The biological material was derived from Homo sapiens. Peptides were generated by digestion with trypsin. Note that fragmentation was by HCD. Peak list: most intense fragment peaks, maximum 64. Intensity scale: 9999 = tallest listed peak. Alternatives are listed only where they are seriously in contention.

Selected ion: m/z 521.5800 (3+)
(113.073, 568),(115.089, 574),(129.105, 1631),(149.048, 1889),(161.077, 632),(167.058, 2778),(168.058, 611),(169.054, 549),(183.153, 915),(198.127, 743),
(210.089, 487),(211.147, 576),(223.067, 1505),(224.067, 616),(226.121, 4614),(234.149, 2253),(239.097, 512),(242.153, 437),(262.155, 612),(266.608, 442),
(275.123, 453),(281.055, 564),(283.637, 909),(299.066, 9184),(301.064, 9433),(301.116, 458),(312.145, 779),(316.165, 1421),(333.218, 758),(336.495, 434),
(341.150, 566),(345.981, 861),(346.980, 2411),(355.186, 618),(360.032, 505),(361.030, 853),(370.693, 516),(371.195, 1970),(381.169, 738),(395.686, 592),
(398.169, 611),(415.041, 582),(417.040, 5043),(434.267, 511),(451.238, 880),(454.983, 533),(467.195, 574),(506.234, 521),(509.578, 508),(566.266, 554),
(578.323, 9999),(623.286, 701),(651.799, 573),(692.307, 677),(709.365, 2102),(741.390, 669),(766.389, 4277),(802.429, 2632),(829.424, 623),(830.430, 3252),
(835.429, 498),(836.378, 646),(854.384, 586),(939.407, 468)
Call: PQPQN(+0.98)GSSGMGSTVSK
Conf.: 0.98
Elemental formula: C62H103N19O26S
Calculated monoisotopic mass: 1561.7042 Da
Mass error: +8.9 ppm
Matched intensity: 34%
Bonds covered: 10 of 15
From protein: Replication protein A 70 kDa DNA-binding subunit (RPA1, P27694)
Neutral mass: 1561.718 Da
Stretches of unproven order: P1-Q2, P3-Q4, G11-S12, S15-K16
Ions assigned: y1-18 at 129.105 | a2 at 198.127 | b2 at 226.121 | y2 at 234.149 | int. QN(+0.98)G at 301.116 | y3 at 333.218 | int. PQN(+0.98) at 341.150 | y7^2 at 355.186 | y4 at 434.267 | b4 at 451.238 | b5 at 566.266 | y6 at 578.323 | b6 at 623.286 | b7-18 at 692.307 | y7 at 709.365 | y8 at 766.389 | b9 at 854.384